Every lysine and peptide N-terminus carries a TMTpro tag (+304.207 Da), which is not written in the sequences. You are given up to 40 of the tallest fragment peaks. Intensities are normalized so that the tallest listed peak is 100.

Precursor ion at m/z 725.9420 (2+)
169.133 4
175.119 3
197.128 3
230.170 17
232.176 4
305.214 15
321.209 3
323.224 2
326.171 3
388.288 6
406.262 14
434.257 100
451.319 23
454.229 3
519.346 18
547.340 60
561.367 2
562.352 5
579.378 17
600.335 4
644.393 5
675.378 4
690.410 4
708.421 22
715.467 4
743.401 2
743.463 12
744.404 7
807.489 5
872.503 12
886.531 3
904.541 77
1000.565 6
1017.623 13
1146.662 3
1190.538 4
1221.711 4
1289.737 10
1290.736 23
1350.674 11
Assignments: 451.319 = y1 +K, 579.378 = y2 +Q, 708.421 = y3 +E, 807.489 = y4 +V, 904.541 = y5 +P, 1017.623 = y6 +I, 434.257 = b1 +E, 547.340 = b2 +I, 644.393 = b3 +P, 743.463 = b4 +V, 872.503 = b5 +E, 1000.565 = b6 +Q, 561.367 = y2-H2O, 562.352 = y2-NH3, 690.410 = y3-H2O, 886.531 = y5-H2O, 406.262 = a1, 519.346 = a2, 715.467 = a4, 169.133 = int. PV-CO, 197.128 = int. PV, 326.171 = int. PVE, 454.229 = int. PVEQ, 305.214 = whole tag
Rank 1: EIPVEQK
Estimated confidence: 0.99
Elemental formula: C53[13C]14H113N11[15N]4O19
Monoisotopic mass: 1449.8688 Da
Matched intensity: 80%
Bonds covered: 6 of 6
Protein's organism: Mus musculus
Order taken from the database: none

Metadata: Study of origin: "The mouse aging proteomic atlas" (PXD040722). The sample material stems from Mus musculus. Protein digestion was performed with trypsin. Data acquired on Orbitrap Fusion Lumos.